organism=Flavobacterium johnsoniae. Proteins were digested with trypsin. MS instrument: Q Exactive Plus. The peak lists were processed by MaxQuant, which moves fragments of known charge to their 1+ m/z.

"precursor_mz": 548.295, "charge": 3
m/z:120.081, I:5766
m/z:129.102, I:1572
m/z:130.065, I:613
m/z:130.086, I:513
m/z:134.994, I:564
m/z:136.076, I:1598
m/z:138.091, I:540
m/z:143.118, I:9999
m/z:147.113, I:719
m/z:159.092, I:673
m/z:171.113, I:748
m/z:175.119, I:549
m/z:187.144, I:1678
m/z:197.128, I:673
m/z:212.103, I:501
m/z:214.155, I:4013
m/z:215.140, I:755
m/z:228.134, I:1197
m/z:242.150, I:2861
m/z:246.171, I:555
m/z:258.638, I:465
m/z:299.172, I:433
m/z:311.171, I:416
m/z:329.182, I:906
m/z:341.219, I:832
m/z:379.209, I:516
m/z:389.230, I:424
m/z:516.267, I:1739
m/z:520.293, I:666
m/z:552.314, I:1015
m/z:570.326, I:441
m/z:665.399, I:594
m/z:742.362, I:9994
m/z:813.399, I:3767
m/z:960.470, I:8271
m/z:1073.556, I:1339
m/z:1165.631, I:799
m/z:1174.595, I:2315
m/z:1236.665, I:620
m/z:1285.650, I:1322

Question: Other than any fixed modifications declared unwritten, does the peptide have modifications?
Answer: Yes. Modification(s): carbamidomethylation on the N-terminus.

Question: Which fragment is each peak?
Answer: imm. F (120.081), a1 (143.118), b1 (171.113), y1 (175.119), int(TI-CO) (187.144), int(TI-H2O) (197.128), a2 (214.155), int(TI) (215.140), int(VQ) (228.134), b2 (242.150), y4(2+) (258.638), int(AVQ) (299.172), int(VQT-H2O) (311.171), int(VQT) (329.182), b3 (341.219), y3 (379.209), y4 (516.267), b5-H2O (552.314), b5 (570.326), b6-H2O (665.399), y6 (742.362), y7 (813.399), y8 (960.470), y9 (1073.556), y10 (1174.595)

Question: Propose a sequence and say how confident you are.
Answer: (cam)-IAVQTIFAPEHGFR
Posterior probability: 85%

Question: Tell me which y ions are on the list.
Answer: y1, y3, y4, y6, y7, y8, y9 and y10.

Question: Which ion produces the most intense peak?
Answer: Peak at m/z 143.118, assigned a1: the first residue (I), charge 1+, minus CO.

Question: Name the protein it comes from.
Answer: Uncharacterized conserved protein YbbC, DUF1343 family (SAMN05444388_102378, A0A1M5J472), residues 85 to 98.

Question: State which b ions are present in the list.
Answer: b1, b2, b3 and b5.